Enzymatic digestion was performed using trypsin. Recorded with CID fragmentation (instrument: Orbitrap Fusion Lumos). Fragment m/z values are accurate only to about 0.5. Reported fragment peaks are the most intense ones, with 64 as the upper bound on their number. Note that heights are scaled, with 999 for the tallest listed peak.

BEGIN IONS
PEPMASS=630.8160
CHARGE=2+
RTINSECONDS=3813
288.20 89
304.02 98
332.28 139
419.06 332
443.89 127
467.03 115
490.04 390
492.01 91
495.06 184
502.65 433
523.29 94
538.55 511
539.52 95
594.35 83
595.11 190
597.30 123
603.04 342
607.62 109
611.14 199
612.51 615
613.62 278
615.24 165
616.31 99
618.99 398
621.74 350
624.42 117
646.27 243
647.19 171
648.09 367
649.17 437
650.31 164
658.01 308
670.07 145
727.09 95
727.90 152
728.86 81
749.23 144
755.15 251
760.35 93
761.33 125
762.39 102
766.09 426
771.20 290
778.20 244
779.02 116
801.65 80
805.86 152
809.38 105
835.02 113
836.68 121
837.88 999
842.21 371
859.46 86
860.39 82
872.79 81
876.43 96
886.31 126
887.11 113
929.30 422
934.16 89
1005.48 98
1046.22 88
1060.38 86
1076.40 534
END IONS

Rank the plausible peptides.
AIFYYIADER
Chance of being right: 0.99

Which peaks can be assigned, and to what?
419.06,y3
490.04,y4
603.04,y5
766.09,y6
929.30,y7
1076.40,y8
538.55,y8++
595.11,y9++
495.06,b4
658.01,b5
771.20,b6
842.21,b7
467.03,a4
304.02,y2 or a3
621.74,precursor-H2O++

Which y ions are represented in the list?
y3, y4, y5, y6, y7, y8 and y9.